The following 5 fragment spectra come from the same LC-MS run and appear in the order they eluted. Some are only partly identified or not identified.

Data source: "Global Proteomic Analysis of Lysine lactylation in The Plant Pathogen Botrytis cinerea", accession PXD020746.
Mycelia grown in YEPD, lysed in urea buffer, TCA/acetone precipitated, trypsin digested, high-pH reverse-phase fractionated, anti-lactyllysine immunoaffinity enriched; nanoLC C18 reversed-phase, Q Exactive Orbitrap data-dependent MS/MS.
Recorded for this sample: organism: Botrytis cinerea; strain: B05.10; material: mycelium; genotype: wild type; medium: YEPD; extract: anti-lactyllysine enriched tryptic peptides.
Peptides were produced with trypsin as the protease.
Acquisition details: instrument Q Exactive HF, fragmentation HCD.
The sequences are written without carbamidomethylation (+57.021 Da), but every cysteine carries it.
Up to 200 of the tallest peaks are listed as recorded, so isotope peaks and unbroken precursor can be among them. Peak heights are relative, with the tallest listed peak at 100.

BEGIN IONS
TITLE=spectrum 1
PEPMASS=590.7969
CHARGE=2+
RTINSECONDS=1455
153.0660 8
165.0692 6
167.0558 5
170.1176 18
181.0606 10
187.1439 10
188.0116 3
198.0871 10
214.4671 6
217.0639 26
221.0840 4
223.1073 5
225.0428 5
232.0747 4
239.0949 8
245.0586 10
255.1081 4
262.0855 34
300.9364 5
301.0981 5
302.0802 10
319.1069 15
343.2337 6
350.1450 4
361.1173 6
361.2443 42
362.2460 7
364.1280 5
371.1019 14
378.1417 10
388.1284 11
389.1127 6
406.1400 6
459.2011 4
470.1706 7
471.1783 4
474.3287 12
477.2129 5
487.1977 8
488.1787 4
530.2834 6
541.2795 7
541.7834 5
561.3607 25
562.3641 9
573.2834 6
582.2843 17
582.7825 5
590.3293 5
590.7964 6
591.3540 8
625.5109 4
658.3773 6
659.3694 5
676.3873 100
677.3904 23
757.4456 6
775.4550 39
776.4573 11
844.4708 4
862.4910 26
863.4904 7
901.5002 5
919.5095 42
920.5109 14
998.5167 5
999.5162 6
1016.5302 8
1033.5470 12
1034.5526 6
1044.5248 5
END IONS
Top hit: M(+15.99)NGSVDSIKK(+86.04)
How sure: moderate, 80%
Other candidates: M(+15.99)NGSVDSIK(+86.04)K, very low, 10%
Same sequence; the site is what is uncertain.
Peak assignments for the first candidate: 361.2443 = y2; 474.3287 = y3; 561.3607 = y4; 676.3873 = y5; 775.4550 = y6; 862.4910 = y7; 919.5095 = y8; 1033.5470 = y9; 262.0855 = b2; 319.1069 = b3; 406.1400 = b4; 343.2337 = y2-H2O; 658.3773 = y5-H2O; 757.4456 = y6-H2O; 844.4708 = y7-H2O; 901.5002 = y8-H2O; 1016.5302 = y9-NH3; 198.0871 = b2-CH4SO; 245.0586 = b2-NH3; 255.1081 = b3-CH4SO; 301.0981 = b3-H2O; 302.0802 = b3-NH3; 388.1284 = b4-H2O; 389.1127 = b4-NH3; 487.1977 = b5-H2O; 488.1787 = b5-NH3; 378.1417 = a4; 582.2843 = precursor-NH3++; 590.7964 = precursor++; 362.2460 = y2 M+1; 562.3641 = y4 M+1; 582.7825 = precursor-NH3++ M+1; 677.3904 = y5 M+1; 776.4573 = y6 M+1; 863.4904 = y7 M+1; 920.5109 = y8 M+1; 1034.5526 = y9 M+1

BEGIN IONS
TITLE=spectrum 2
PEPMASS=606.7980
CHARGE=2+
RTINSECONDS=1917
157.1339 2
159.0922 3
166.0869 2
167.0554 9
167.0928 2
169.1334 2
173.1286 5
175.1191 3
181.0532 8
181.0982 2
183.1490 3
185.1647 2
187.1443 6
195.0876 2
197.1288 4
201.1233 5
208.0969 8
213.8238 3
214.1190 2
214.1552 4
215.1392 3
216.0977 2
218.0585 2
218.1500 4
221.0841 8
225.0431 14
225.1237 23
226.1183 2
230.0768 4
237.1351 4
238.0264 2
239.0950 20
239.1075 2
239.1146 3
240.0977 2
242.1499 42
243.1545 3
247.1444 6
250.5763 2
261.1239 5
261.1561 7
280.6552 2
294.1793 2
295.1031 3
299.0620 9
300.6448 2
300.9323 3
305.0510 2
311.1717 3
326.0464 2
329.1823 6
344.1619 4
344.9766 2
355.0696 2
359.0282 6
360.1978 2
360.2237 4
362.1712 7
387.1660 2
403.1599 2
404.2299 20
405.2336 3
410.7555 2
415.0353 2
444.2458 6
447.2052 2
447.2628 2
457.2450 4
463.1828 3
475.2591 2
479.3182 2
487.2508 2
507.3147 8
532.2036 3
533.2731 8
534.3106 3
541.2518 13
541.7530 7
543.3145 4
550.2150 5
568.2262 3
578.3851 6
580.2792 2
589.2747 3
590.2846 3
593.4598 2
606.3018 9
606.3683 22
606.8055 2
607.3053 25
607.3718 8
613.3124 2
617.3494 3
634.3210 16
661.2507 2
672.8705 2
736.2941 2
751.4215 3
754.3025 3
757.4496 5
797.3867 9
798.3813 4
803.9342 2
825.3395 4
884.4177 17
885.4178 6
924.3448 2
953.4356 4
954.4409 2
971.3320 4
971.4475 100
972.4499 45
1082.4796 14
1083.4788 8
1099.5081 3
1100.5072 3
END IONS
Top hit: LQSSYTEWAK
How sure: very high, 99%
Other candidates: n/a
Peak assignments: 218.1500 = y2; 404.2299 = y3; 533.2731 = y4; 634.3210 = y5; 797.3867 = y6; 884.4177 = y7; 971.4475 = y8; 1099.5081 = y9; 242.1499 = b2; 329.1823 = b3; 201.1233 = y2-NH3; 953.4356 = y8-H2O; 1082.4796 = y9-NH3; 541.2518 = y9-H2O++; 225.1237 = b2-NH3; 311.1717 = b3-H2O; 214.1552 = a2; 216.0977 = QS internal; 387.1660 = EWA internal; 159.0922 = immonium W; 243.1545 = b2 M+1; 405.2336 = y3 M+1; 541.7530 = y9-H2O++ M+1; 885.4178 = y7 M+1; 954.4409 = y8-H2O M+1; 972.4499 = y8 M+1; 1083.4788 = y9-NH3 M+1; 1100.5072 = y9 M+1

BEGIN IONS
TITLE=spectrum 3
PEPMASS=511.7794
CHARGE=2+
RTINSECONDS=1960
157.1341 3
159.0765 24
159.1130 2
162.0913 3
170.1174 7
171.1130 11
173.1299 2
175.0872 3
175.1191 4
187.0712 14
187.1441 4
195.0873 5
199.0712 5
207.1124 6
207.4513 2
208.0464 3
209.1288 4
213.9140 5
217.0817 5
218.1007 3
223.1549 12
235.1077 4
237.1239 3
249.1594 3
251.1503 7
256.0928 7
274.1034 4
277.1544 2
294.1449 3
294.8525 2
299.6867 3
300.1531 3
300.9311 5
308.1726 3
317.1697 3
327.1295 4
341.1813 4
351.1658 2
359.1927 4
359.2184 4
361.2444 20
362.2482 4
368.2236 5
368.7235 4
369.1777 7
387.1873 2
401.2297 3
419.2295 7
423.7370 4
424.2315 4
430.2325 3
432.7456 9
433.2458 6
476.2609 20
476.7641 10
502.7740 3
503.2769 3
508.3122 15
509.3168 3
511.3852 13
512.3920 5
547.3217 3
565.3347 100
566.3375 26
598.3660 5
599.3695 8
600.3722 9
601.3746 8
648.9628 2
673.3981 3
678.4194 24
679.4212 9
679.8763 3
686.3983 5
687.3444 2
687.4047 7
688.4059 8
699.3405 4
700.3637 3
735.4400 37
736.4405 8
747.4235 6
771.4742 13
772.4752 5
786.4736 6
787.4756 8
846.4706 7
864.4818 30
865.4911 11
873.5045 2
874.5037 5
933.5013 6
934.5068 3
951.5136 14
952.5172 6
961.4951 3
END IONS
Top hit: ASEGLGFK(+86.04)K
How sure: low, 50%
Other candidates: ASEGLGFKK(+86.04), low, 40%
Same sequence; the site is what is uncertain.
Peak assignments for the first candidate: 361.2444 = y2; 508.3122 = y3; 565.3347 = y4; 678.4194 = y5; 735.4400 = y6; 368.2236 = y6++; 864.4818 = y7; 432.7456 = y7++; 951.5136 = y8; 476.2609 = y8++; 159.0765 = b2; 547.3217 = y4-H2O; 846.4706 = y7-H2O; 423.7370 = y7-H2O++; 424.2315 = y7-NH3++; 933.5013 = y8-H2O; 327.1295 = b4-H2O; 502.7740 = precursor-H2O++; 171.1130 = GL internal; 187.0712 = EG internal; 199.0712 = SE-H2O internal; 217.0817 = SE internal; 256.0928 = SEG-H2O internal; 274.1034 = SEG internal; 300.1531 = EGL internal; 387.1873 = SEGL internal; 419.2295 = GFK(+86.04) internal; 362.2482 = y2 M+1; 368.7235 = y6++ M+1; 433.2458 = y7++ M+1; 476.7641 = y8++ M+1; 503.2769 = precursor-H2O++ M+1; 509.3168 = y3 M+1; 566.3375 = y4 M+1; 679.4212 = y5 M+1; 736.4405 = y6 M+1; 865.4911 = y7 M+1; 934.5068 = y8-H2O M+1; 952.5172 = y8 M+1

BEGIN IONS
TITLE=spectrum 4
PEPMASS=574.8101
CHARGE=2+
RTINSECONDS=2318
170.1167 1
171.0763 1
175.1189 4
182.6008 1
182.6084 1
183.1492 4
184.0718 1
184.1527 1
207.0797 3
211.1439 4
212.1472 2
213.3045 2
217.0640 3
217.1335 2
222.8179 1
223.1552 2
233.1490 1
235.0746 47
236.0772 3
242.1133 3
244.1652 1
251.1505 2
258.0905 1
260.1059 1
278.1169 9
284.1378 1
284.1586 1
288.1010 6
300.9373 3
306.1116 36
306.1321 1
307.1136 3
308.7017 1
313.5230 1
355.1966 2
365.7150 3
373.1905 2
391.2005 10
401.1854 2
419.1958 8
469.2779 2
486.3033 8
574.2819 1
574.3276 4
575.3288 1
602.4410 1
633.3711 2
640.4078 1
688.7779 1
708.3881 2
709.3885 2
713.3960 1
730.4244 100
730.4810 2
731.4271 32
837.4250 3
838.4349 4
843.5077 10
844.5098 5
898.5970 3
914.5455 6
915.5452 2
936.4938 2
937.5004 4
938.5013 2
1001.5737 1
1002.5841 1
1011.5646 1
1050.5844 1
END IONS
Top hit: M(+15.99)SAIPFPK(+86.04)R
How sure: high, 90%
Other candidates: n/a
Peak assignments: 175.1189 = y1; 486.3033 = y3; 633.3711 = y4; 730.4244 = y5; 365.7150 = y5++; 843.5077 = y6; 914.5455 = y7; 1001.5737 = y8; 235.0746 = b2; 306.1116 = b3; 419.1958 = b4; 469.2779 = y3-NH3; 713.3960 = y5-NH3; 171.0763 = b2-CH4SO; 217.0640 = b2-H2O; 242.1133 = b3-CH4SO; 288.1010 = b3-H2O; 355.1966 = b4-CH4SO; 401.1854 = b4-H2O; 207.0797 = a2; 278.1169 = a3; 391.2005 = a4; 183.1492 = IP-CO internal; 211.1439 = IP internal; 184.1527 = IP-CO internal M+1; 236.0772 = b2 M+1; 307.1136 = b3 M+1; 731.4271 = y5 M+1; 844.5098 = y6 M+1; 915.5452 = y7 M+1; 1002.5841 = y8 M+1

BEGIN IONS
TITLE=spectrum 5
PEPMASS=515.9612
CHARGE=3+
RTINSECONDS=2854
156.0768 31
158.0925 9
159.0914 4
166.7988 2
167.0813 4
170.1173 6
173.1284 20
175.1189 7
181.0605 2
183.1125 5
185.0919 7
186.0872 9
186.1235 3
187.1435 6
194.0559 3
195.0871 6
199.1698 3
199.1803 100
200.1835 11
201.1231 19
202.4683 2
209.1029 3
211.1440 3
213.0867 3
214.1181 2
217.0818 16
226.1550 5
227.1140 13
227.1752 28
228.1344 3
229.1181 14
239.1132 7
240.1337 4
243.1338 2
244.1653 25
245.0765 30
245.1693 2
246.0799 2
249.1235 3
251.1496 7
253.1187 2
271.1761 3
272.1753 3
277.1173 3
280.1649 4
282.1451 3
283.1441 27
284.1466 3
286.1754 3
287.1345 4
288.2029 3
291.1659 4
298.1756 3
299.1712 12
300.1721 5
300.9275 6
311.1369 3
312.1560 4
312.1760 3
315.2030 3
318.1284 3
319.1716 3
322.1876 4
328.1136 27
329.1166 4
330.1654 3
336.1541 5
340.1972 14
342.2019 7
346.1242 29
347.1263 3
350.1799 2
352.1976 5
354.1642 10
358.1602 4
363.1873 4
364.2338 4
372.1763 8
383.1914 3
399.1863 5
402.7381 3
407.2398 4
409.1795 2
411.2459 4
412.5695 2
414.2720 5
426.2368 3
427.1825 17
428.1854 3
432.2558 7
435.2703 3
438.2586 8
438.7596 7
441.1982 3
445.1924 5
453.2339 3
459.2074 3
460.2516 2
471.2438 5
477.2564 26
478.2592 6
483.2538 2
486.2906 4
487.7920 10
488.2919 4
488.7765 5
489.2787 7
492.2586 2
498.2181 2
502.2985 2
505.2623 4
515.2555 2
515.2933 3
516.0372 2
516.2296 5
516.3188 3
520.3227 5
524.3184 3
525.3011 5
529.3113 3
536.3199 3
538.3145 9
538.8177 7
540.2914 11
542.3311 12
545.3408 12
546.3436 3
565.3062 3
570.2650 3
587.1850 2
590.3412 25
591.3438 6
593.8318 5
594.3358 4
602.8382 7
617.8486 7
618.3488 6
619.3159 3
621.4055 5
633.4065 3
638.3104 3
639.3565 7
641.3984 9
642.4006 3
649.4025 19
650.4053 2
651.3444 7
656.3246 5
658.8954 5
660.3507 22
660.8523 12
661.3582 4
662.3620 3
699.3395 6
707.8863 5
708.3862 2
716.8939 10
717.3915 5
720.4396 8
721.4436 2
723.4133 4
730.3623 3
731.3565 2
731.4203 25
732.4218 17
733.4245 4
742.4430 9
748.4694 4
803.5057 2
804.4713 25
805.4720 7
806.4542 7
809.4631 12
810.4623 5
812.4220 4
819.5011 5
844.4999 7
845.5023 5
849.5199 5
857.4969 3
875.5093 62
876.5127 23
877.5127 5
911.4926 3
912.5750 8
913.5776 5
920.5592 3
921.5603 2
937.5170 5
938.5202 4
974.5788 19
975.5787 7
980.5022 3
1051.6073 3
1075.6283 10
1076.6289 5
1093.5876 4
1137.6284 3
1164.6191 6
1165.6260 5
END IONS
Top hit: ILDETVAK(+86.04)LHLAH
How sure: high, 90%
Other candidates: n/a
Peak assignments: 156.0768 = y1; 227.1140 = y2; 340.1972 = y3; 477.2564 = y4; 590.3412 = y5; 804.4713 = y6; 402.7381 = y6++; 875.5093 = y7; 438.2586 = y7++; 974.5788 = y8; 487.7920 = y8++; 1075.6283 = y9; 538.3145 = y9++; 602.8382 = y10++; 660.3507 = y11++; 716.8939 = y12++; 227.1752 = b2; 342.2019 = b3; 471.2438 = b4; 209.1029 = y2-H2O; 322.1876 = y3-H2O; 529.3113 = y9-H2O++; 593.8318 = y10-H2O++; 651.3444 = y11-H2O++; 707.8863 = y12-H2O++; 453.2339 = b4-H2O; 1051.6073 = b9-H2O; 199.1803 = a2; 173.1284 = TV-CO internal; 183.1125 = TV-H2O internal; 201.1231 = TV internal; 217.0818 = DE-CO internal; 229.1181 = LD internal; 245.0765 = DE internal; 251.1496 = LH internal; 286.1754 = AK(+86.04) internal; 312.1560 = ETV-H2O internal; 328.1136 = DET-H2O internal; 330.1654 = ETV internal; 346.1242 = DET internal; 358.1602 = LDE internal; 364.2338 = LHL internal; 435.2703 = LHLA internal; 445.1924 = DETV internal; 459.2074 = LDET internal; 486.2906 = TVAK(+86.04) internal; 536.3199 = AK(+86.04)LH internal; 200.1835 = a2 M+1; 246.0799 = DE internal M+1; 329.1166 = DET-H2O internal M+1; 347.1263 = DET internal M+1; 438.7596 = y7++ M+1; 478.2592 = y4 M+1; 488.2919 = y8++ M+1; 538.8177 = y9++ M+1; 591.3438 = y5 M+1; 594.3358 = y10-H2O++ M+1; 660.8523 = y11++ M+1; 661.3582 = y11++ M+2; 708.3862 = y12-H2O++ M+1; 717.3915 = y12++ M+1; 805.4720 = y6 M+1; 876.5127 = y7 M+1; 877.5127 = y7 M+2; 975.5787 = y8 M+1; 1076.6289 = y9 M+1